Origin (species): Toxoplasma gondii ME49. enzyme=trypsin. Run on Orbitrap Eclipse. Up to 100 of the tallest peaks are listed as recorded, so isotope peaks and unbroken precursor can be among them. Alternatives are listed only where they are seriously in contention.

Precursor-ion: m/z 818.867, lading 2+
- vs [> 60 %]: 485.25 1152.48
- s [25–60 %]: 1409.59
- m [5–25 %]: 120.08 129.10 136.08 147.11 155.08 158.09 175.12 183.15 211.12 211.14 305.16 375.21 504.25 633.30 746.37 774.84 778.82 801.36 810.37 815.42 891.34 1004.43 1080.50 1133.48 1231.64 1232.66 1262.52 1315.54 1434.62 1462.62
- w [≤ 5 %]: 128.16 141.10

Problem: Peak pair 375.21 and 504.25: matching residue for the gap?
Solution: The match is glutamate (E): gap 129.04, residue mass 129.04.

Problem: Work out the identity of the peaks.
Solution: 175.12 (y1) | 485.25 (y3) | 891.34 (y6) | 1004.43 (y7) | 1133.48 (y8) | 1262.52 (y9) | 1409.59 (y10) | 375.21 (b3) | 504.25 (b4) | 633.30 (b5) | 746.37 (b6) | 1152.48 (b9) | 1315.54 (b10) | 1462.62 (b11) | 158.09 (y1-NH3) | 305.16 (y2-NH3) | 774.84 (y11-NH3 2+) | 211.12 (b2-NH3) | 1434.62 (a11) | 810.37 (precursor-NH3 2+) | 120.08 (imm F) | 136.08 (imm Y)

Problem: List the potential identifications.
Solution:
#1 ARFEELC[+57.0215]MDYFR (very strong)